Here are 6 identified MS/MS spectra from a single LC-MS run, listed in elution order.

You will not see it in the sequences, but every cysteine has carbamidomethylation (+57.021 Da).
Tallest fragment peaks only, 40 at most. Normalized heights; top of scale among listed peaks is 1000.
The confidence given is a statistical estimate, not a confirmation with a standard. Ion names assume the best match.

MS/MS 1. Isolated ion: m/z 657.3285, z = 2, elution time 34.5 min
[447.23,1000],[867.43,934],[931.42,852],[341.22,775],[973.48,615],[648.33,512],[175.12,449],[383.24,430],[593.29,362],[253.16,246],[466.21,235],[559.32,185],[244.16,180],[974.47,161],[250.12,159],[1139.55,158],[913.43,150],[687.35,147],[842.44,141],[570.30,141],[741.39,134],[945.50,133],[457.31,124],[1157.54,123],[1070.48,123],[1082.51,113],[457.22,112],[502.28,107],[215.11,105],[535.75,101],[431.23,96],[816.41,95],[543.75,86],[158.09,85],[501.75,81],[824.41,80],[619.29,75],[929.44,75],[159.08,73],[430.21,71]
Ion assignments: y1+ +R at 175.12, y5+ at 447.23, y7+ +GD at 619.29, y10+ +PSQ at 931.42, y10++ at 466.21, b3+ +[+42.0106]-ALR at 383.24, b8+ at 867.43, b11+ +GSA at 1082.51, b12+ +G at 1139.55, y1-NH3+ at 158.09, y2-NH3+ at 215.11, y5-NH3+ at 430.21, y11-NH3+ at 1070.48, y11-NH3++ at 535.75, precursor-H2O++ at 648.33, int(SA) at 159.08
Sequence: [+42.0106]-ALRPSQGDGSAGR [strong]
Chemical formula: C52H88N20O20
Matched intensity: 54%
Bonds covered: 5 of 12
Protein: TBC1 domain family member 20 (Tbc1d20, A0A8C2M8N8)

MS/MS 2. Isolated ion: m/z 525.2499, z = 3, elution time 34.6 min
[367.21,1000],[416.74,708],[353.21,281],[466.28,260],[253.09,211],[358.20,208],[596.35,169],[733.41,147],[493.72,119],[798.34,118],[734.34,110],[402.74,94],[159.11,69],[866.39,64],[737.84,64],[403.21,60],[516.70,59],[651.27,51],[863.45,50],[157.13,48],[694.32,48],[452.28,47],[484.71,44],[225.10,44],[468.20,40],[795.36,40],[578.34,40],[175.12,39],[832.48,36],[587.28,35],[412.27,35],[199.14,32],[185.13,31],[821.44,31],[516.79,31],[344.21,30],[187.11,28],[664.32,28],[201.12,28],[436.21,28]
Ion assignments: y1+ +R at 175.12, y3+ +PM at 403.21, y11++ at 694.32, y12++ +S at 737.84, b2+ +VS at 187.11, a2+ at 159.11
Sequence: VSNIQDENRDPMR [strong]
Chemical formula: C62H104N22O24S
Matched intensity: 7%
Bonds covered: 4 of 12

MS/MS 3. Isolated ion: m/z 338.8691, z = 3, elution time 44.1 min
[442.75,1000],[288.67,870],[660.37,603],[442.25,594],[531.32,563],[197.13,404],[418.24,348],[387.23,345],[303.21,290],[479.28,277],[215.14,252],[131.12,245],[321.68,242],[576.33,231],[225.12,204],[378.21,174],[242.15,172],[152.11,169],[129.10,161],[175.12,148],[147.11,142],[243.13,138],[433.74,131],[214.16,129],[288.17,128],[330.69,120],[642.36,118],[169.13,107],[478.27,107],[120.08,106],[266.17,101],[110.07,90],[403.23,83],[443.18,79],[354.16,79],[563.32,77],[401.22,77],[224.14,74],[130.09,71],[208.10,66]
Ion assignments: y1+ +K at 147.11, y2+ +R at 303.21, y2++ at 152.11, y3+ +D at 418.24, y4+ +I at 531.32, y4++ at 266.17, y5+ +E at 660.37, y5++ at 330.69, y6++ +L at 387.23, b2+ +LQ at 242.15, y1-H2O+ at 129.10, y1-NH3+ at 130.09, y3-NH3+ at 401.22, y5-H2O+ at 642.36, y5-H2O++ at 321.68, y7-H2O++ at 442.25, y7-NH3++ at 442.75, b2-H2O+ at 224.14, b2-NH3+ at 225.12, a2+ at 214.16, int(LE-CO) at 215.14, int(LE) at 243.13
Sequence: LQLEIDRK [very strong]
Chemical formula: C44H79N13O14
Matched intensity: 63%
Bonds covered: 6 of 7

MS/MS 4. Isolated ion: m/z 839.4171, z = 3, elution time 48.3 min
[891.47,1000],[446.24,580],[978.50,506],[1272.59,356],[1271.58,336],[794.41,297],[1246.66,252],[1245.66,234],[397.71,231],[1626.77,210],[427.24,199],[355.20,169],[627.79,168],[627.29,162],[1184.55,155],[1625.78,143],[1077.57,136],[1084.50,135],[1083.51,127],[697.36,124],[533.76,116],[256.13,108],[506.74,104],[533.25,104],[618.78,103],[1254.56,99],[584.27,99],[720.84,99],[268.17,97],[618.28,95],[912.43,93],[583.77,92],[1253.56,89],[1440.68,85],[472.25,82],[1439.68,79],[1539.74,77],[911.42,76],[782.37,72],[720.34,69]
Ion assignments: y4+ at 472.25, y6+ +PQ at 697.36, y7+ +P at 794.41, y7++ at 397.71, y8+ +P at 891.47, y8++ at 446.24, y9+ +S at 978.50, y10+ +V at 1077.57, y12+ +PA at 1245.66, b4+ at 427.24, b7+ +PEE at 782.37, b8+ +E at 911.42, b9++ +T at 506.74, b10+ +A at 1083.51, b11+ +T at 1184.55, b12+ +S at 1271.58, b14+ +PA at 1439.68, b14++ at 720.34, b16+ +VS at 1625.78, b10-H2O++ at 533.25, b11-H2O++ at 583.77, b12-H2O+ at 1253.56, b12-NH3+ at 1254.56, b12-H2O++ at 627.29, int(SPA) at 256.13, int(PAV) at 268.17, int(SPAV) at 355.20, b10-H2O++ isotope at 533.76, b11-H2O++ isotope at 584.27, b12-H2O++ isotope at 627.79, b14++ isotope at 720.84, b10+ isotope at 1084.50, y12+ isotope at 1246.66, b12+ isotope at 1272.59, b14+ isotope at 1440.68, b16+ isotope at 1626.77
Sequence: RAAQPEEETATSPAVSPPPQPAER [very strong]
Chemical formula: C106H170N32O39
Matched intensity: 95%
Bonds covered: 13 of 23
Protein: Eukaryotic translation initiation factor 3 subunit B (Eif3b, A0A3L7HQ14)

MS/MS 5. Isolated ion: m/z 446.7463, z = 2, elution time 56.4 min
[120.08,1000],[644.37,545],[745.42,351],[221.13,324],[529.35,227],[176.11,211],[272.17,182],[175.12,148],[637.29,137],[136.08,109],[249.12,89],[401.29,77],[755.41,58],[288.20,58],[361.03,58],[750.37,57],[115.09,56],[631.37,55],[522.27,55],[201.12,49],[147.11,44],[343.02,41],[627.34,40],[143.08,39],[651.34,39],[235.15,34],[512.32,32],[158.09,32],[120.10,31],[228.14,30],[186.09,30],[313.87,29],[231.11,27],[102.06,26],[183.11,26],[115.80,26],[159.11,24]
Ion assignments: y1+ +R at 175.12, y2+ +I at 288.20, y3+ +L at 401.29, y4+ +Q at 529.35, y5+ +D at 644.37, y6+ +T at 745.42, b2+ +FT at 249.12, y1-NH3+ at 158.09, y4-NH3+ at 512.32, y5-NH3+ at 627.34, b2-H2O+ at 231.11, a2+ at 221.13, imm. F at 120.08
Sequence: FTDQLIR [very strong]
Chemical formula: C40H65N11O12
Matched intensity: 67%
Bonds covered: 6 of 6

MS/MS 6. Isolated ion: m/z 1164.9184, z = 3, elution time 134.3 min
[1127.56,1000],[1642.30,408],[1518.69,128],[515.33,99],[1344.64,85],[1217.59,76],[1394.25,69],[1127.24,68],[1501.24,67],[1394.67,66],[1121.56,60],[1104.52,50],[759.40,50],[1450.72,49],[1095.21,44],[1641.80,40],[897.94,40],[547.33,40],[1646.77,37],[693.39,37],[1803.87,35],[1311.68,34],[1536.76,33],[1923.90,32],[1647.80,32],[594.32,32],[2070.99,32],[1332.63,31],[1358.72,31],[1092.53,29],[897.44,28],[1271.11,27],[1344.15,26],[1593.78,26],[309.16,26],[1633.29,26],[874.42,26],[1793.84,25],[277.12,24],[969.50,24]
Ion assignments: y5+ at 515.33, y7+ +ED at 759.40, y8+ +D at 874.42, y10+ +TE at 1104.52, y11+ +L at 1217.59, y12+ +D at 1332.63, y14+ +GE at 1518.69, y15+ +K at 1646.77, y16+ +F at 1793.84, y16++ at 897.44, y23++ at 1344.15, y29++ at 1641.80, b6+ at 594.32, y29-NH3++ at 1633.29, int(PPN) at 309.16, y16++ isotope at 897.94
Sequence: IPPNATLVFEVELFEFKGEDLTEDEDGGIIR [strong]
Chemical formula: C158H242N36O53
Matched intensity: 24%
Bonds covered: 12 of 30

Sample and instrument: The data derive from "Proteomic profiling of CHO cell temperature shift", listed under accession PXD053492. Source species: Cricetulus griseus. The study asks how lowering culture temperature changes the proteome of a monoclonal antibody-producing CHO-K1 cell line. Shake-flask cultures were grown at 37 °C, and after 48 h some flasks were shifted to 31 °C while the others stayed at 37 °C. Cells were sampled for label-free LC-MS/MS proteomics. Conditions of this sample: strain: CHO-K1 (monoclonal antibody producing); material: cells; medium: SFM-II; treatment: 37 °C (no shift). The protease here was trypsin. The spectra come from Orbitrap Eclipse, and fragmentation was by HCD.